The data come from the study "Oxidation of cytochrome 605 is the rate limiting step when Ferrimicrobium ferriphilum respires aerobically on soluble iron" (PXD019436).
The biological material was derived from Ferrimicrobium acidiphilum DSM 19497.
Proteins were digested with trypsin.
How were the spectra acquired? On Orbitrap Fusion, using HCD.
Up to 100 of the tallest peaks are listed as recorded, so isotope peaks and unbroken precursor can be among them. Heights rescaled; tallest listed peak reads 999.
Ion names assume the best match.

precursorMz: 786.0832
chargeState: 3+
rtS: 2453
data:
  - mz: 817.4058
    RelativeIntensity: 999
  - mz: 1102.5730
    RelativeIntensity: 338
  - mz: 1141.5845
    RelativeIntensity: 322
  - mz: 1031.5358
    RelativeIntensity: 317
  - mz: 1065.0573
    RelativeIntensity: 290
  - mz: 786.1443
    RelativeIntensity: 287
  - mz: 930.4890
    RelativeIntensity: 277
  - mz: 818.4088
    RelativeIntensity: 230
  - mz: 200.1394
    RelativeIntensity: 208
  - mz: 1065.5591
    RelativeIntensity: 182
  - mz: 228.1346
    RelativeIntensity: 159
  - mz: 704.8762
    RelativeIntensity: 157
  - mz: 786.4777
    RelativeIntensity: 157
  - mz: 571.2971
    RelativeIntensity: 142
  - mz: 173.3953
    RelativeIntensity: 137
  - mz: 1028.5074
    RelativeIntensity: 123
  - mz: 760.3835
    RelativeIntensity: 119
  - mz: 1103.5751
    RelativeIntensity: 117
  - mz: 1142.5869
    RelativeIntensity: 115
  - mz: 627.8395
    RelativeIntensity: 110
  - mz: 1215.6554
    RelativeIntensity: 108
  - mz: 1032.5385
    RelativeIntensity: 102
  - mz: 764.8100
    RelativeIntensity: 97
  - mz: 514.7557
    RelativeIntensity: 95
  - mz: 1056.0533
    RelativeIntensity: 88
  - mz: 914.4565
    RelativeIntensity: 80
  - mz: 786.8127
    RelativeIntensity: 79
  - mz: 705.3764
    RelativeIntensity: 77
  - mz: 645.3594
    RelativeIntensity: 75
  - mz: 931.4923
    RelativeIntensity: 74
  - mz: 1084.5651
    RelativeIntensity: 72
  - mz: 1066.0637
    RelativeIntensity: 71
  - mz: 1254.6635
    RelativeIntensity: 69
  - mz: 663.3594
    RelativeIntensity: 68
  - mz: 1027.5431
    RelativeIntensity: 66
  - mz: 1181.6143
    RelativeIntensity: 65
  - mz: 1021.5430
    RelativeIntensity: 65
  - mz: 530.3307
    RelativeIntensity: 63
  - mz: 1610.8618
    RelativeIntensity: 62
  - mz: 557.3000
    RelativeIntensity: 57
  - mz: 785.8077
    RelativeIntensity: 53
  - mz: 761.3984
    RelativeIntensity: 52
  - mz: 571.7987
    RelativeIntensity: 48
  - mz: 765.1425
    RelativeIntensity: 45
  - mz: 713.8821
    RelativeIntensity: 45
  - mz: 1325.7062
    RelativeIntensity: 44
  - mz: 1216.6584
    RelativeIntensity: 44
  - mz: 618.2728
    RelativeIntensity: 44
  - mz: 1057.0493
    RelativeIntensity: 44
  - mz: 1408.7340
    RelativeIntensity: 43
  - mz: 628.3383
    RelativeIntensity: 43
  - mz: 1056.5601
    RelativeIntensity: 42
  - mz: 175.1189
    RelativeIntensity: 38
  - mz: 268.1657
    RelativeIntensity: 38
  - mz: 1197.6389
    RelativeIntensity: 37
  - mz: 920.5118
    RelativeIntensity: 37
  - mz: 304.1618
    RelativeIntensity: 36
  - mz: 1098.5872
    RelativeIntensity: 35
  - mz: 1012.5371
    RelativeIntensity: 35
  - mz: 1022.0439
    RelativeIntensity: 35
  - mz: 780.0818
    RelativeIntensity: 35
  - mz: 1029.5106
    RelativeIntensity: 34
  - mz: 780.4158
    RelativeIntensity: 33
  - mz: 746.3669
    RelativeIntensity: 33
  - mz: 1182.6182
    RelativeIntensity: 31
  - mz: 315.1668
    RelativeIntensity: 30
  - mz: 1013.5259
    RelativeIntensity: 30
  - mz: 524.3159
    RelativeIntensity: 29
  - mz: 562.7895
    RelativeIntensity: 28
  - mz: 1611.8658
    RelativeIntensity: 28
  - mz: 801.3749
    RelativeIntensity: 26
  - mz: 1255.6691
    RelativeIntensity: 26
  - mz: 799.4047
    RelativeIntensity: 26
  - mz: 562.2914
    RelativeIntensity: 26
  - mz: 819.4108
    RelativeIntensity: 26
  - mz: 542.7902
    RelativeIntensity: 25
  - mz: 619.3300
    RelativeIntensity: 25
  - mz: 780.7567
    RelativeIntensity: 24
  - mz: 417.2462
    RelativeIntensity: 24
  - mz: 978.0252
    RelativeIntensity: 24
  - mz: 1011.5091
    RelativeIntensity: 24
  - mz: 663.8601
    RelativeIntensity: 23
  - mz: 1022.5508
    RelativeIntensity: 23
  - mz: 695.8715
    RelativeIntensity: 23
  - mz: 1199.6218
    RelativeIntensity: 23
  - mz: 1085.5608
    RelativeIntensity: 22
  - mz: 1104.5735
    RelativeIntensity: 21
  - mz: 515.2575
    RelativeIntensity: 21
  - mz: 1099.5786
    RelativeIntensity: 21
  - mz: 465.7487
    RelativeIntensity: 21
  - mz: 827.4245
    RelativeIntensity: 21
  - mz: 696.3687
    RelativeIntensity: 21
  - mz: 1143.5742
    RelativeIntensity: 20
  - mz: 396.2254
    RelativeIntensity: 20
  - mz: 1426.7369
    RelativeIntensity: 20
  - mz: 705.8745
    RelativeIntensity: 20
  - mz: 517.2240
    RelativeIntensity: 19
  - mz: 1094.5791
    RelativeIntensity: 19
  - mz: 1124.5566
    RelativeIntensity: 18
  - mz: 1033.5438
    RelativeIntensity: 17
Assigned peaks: y1 +R = 175.1189, y2 +E = 304.1618, y3 +L = 417.2462, y4 +L = 530.3307, y5 +D = 645.3594, y6 +D = 760.3835, y7 +G = 817.4058, y8 +L = 930.4890, y8++ = 465.7487, y9 +T = 1031.5358, y10 +A = 1102.5730, y11 +I = 1215.6554, y15 = 1610.8618, y17++ +TK = 920.5118, y18++ +D = 978.0252, y19++ +S = 1021.5430, y20++ +S = 1065.0573, b2 +NL = 228.1346, b3 +S = 315.1668, b5 +SD = 517.2240, b6 +T = 618.2728, b7 +K = 746.3669, b10 +PNA = 1028.5074, b10++ = 514.7557, b11 +L = 1141.5845, b11++ = 571.2971, b12 +I = 1254.6635, b12++ = 627.8395, b13 +A = 1325.7062, b13++ = 663.3594, b14++ +T = 713.8821, y9-H2O = 1013.5259, y10-H2O = 1084.5651, y10-H2O++ = 542.7902, y11-H2O = 1197.6389, y19-H2O++ = 1012.5371, y20-H2O++ = 1056.0533, b11-NH3 = 1124.5566, b11-H2O++ = 562.2914, b12-NH3++ = 619.3300, b14-H2O = 1408.7340, b14-H2O++ = 704.8762, a2 = 200.1394, parent-H2O+++ = 780.0818, int(PNAL) = 396.2254, b10++ 13C = 515.2575, b11-H2O++ 13C = 562.7895, b11++ 13C = 571.7987, b12++ 13C = 628.3383, b13++ 13C = 663.8601, b14-H2O++ 13C = 705.3764, b14-H2O++ 13C2 = 705.8745, parent-H2O+++ 13C = 780.4158, parent-H2O+++ 13C2 = 780.7567, y7 13C = 818.4088, y7 13C2 = 819.4108, y8 13C = 931.4923, y19++ 13C = 1022.0439, y19++ 13C2 = 1022.5508, b10 13C = 1029.5106, y9 13C = 1032.5385, y9 13C2 = 1033.5438, y20-H2O++ 13C = 1056.5601, y20++ 13C = 1065.5591, y20++ 13C2 = 1066.0637, y10-H2O 13C = 1085.5608, y10 13C = 1103.5751, y10 13C2 = 1104.5735, b11 13C = 1142.5869, y11 13C = 1216.6584, b12 13C = 1255.6691, y15 13C = 1611.8658
Potential peptides: {"NLSSDTKPNALIATLGDDLLER": "99%"}
Modified residues: none | Intensity explained: 80% | Bonds covered: 18 of 21 | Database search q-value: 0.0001 | Precursor neutral mass: 2355.228 Da | Stretches of unproven order: N1-L2, P8-A10